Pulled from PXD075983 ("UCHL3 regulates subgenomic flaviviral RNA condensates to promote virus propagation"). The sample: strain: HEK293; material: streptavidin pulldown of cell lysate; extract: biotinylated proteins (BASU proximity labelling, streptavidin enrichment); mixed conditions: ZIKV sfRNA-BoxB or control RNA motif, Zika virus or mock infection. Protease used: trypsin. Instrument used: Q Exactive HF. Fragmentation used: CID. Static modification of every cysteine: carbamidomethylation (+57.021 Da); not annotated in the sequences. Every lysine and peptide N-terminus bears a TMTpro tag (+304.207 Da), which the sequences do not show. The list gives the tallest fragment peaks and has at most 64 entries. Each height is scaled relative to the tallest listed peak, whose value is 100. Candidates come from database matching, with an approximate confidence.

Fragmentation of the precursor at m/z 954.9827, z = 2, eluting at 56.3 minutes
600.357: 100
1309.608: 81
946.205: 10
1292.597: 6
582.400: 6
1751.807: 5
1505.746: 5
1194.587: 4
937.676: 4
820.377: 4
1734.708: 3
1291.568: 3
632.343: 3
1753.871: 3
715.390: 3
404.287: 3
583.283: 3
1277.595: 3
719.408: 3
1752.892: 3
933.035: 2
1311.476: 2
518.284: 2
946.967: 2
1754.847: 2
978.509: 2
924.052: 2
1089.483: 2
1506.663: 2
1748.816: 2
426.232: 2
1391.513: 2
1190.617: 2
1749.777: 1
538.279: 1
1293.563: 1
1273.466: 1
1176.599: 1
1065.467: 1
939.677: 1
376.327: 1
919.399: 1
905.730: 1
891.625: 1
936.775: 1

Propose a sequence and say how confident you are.
1. VNNSTGTSEDPSLQR (confidence 0.99)

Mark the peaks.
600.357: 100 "y5"
1309.608: 81 "b10"
946.205: 10 "?"
1292.597: 6 "b10-NH3"
582.400: 6 "?"
1751.807: 5 "?"
1505.746: 5 "?"
1194.587: 4 "b9"
937.676: 4 "?"
820.377: 4 "?"
1734.708: 3 "?"
1291.568: 3 "b10-H2O"
632.343: 3 "?"
1753.871: 3 "?"
715.390: 3 "y6"
404.287: 3 "b1"
583.283: 3 "?"
1277.595: 3 "y12"
719.408: 3 "b4"
1752.892: 3 "?"
933.035: 2 "?"
1311.476: 2 "?"
518.284: 2 "?"
946.967: 2 "?"
1754.847: 2 "?"
978.509: 2 "b7"
924.052: 2 "?"
1089.483: 2 "y10"
1506.663: 2 "?"
1748.816: 2 "?"
426.232: 2 "int(PSLQ)"
1391.513: 2 "?"
1190.617: 2 "?"
1749.777: 1 "?"
538.279: 1 "?"
1293.563: 1 "?"
1273.466: 1 "?"
1176.599: 1 "b9-H2O"
1065.467: 1 "?"
939.677: 1 "?"
376.327: 1 "?"
919.399: 1 "?"
905.730: 1 "?"
891.625: 1 "?"
936.775: 1 "?"

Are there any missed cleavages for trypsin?
Zero missed sites.

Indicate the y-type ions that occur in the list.
y5, y6, y10 and y12.

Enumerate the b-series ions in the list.
b1, b4, b7, b9 and b10.